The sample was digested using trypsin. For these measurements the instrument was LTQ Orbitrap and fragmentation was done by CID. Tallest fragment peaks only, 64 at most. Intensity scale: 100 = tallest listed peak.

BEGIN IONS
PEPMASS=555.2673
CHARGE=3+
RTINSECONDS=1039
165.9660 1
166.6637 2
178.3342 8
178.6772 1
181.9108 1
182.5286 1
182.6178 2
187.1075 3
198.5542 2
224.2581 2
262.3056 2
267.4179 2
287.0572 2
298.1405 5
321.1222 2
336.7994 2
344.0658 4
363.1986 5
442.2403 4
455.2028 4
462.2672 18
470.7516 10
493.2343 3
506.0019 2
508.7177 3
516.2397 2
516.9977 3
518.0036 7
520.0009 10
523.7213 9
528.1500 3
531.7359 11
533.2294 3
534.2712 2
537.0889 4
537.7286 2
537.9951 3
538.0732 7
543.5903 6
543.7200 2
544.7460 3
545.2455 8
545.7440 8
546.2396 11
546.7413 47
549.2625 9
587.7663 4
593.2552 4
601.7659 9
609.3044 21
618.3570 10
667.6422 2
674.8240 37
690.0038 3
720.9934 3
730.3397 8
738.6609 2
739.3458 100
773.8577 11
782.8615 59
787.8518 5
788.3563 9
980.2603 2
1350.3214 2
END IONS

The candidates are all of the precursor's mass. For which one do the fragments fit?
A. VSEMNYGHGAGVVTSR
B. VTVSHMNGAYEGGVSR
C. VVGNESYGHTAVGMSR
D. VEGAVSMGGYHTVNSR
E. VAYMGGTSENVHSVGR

Pick A, VSEMNYGHGAGVVTSR.

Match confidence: near certain, 99%
Annotated peaks: 187.1075 is b2, 298.1405 is b3-H2O, 363.1986 is y3, 442.2403 is y9++, 462.2672 is y4, 470.7516 is y10++, 493.2343 is y14+++, 523.7213 is b10++, 543.7200 is b11-NH3++, 549.2625 is prec-H2O+++, 593.2552 is b12-NH3++, 601.7659 is b12++, 609.3044 is y12++, 618.3570 is y6, 674.8240 is y13++, 730.3397 is y14-H2O++, 739.3458 is y14++, 773.8577 is y15-H2O++, 782.8615 is y15++